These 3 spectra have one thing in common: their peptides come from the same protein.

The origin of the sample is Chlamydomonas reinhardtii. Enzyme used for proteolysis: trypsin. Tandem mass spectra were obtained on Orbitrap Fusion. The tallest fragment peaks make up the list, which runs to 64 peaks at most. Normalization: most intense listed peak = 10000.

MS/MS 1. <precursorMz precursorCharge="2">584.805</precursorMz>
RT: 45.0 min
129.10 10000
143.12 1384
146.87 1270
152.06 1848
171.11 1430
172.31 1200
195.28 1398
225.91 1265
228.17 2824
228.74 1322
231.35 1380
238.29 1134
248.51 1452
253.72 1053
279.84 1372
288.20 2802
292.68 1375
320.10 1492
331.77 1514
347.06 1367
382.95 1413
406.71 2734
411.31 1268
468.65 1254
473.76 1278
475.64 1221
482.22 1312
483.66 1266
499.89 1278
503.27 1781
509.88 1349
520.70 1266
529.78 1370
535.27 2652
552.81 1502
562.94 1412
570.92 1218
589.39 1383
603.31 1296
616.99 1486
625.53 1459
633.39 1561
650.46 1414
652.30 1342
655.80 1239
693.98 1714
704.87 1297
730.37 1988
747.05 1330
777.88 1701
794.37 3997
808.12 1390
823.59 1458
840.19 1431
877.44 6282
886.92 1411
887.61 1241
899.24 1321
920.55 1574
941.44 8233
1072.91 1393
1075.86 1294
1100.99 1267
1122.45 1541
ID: VKFTM(+15.99)EEIR
Confidence: confident
Peak labels: b2 (228.17) | y2 (288.20) | y8-CH4SO++ (503.27) | y8++ (535.27) | precursor-CH4SO++ (552.81) | y6-CH4SO (730.37) | y6 (794.37) | y7-CH4SO (877.44) | y7 (941.44)

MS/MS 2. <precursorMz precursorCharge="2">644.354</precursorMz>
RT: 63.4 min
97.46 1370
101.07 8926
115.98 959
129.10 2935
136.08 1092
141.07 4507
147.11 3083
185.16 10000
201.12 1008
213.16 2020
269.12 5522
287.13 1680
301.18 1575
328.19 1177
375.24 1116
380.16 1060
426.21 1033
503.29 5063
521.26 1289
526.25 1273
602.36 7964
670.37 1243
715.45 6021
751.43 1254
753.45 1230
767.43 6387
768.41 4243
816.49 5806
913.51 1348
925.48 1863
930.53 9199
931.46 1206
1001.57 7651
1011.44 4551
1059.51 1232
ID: GTQANTLVTNIR
Confidence: confident
Peak labels: imm. Q (101.07) | b2-H2O (141.07) | int. LV-CO (185.16) | int. VT (201.12) | int. LV (213.16) | b3-H2O (269.12) | b3 (287.13) | y4 (503.29) | y5 (602.36) | y6 (715.45) | y7 (816.49) | y8-NH3 (913.51) | y8 (930.53) | y9 (1001.57)

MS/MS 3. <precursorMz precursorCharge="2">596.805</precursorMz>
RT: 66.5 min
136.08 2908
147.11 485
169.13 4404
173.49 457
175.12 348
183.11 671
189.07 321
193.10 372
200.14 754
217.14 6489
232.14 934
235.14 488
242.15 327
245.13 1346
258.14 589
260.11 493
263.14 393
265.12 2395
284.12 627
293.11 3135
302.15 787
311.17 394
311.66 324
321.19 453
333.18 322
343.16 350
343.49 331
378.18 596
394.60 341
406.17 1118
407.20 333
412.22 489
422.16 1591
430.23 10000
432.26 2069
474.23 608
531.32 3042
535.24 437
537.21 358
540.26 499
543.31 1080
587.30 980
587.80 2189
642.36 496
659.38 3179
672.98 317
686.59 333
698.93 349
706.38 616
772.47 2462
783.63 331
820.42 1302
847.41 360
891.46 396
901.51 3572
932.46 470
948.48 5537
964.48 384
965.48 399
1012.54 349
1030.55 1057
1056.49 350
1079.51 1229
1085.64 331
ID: IMGANYIPGEK
Confidence: confident
Peak labels: imm. Y (136.08) | y1 (147.11) | int. MG (189.07) | a2 (217.14) | b2 (245.13) | y2-H2O (258.14) | int. MGA (260.11) | int. PGE (284.12) | b3 (302.15) | y3 (333.18) | int. GANY (406.17) | y4-H2O (412.22) | y4 (430.23) | y10++ (540.26) | y5 (543.31) | precursor-H2O++ (587.80) | y6 (706.38) | y7 (820.42) | y8 (891.46) | y9 (948.48) | y10 (1079.51)

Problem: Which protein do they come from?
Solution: Elongation factor Tu, chloroplastic (CHLRE_12g516200v5, A8JHX9).

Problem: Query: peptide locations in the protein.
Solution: VKFTMEEIR (2-10), IMGANYIPGEK (413-423), GTQANTLVTNIR (815-826).

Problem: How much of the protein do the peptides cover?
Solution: 32 out of 845 residues (4%).